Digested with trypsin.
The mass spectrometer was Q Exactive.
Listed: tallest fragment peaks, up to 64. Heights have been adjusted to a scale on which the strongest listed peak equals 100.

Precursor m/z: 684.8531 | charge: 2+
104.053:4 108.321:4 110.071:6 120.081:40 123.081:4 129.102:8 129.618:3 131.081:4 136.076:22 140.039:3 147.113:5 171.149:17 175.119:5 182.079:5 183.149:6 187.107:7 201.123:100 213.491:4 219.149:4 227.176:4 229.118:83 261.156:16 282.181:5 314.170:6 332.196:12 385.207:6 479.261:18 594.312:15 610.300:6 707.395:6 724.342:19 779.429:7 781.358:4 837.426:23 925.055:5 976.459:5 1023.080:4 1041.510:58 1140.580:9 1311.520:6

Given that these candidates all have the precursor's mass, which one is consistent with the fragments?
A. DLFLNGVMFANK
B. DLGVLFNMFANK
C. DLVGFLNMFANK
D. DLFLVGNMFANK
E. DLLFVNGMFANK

C (DLVGFLNMFANK).

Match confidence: 0.99
Fragment assignments: 104.05 M immonium | 120.08 F immonium | 129.10 y(1)-H2O | 147.11 y(1) | 201.12 a(2) | 229.12 b(2) | 261.16 y(2) | 332.20 y(3) | 385.21 b(4) | 479.26 y(4) | 610.30 y(5) | 724.34 y(6) | 837.43 y(7) | 1041.51 y(9) | 1140.58 y(10)